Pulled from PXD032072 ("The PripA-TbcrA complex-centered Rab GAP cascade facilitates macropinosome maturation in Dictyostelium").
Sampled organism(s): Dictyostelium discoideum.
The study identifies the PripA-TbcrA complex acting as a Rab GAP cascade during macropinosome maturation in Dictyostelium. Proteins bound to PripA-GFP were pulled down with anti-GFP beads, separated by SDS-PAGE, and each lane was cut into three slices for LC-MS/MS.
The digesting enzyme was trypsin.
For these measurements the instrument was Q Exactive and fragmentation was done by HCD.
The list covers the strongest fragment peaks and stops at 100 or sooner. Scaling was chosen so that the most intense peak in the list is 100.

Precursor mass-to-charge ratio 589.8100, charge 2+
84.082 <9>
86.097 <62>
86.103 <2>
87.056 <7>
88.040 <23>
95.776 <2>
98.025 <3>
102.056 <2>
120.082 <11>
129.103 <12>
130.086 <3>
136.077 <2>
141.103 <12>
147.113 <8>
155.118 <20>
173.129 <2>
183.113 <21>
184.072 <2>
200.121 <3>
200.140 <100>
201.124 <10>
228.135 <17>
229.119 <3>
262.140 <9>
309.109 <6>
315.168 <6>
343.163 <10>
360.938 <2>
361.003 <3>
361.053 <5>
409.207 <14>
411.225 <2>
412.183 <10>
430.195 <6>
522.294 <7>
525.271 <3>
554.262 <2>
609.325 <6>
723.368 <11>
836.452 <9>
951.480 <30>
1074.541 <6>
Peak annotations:
y1: 147.113
y2: 262.140
y3: 409.207
y4: 522.294
y5: 609.325
y6: 723.368
y7: 836.452
y8: 951.480
b2: 228.135
b3: 343.163
y1-H2O: 129.103
y1-NH3: 130.086
a1: 87.056
a2: 200.140
a3: 315.168
internal SL-CO: 173.129
internal SL-H2O: 183.113
internal SL: 201.124
internal ID: 229.119
internal DINS: 430.195
Imm-K-NH3: 84.082
Imm-L/I: 86.097
Imm-D: 88.040
Imm-F: 120.082
Shortlist:
1. NIDINSLFDK | 99%
PTMs: none
Mass error: +6.4 ppm
Explained intensity: 82%
Bonds covered: 8 of 9
Taxon: Dictyostelium discoideum
Cleavage: one end was not made by the enzyme
Stretches of unproven order: N1-I2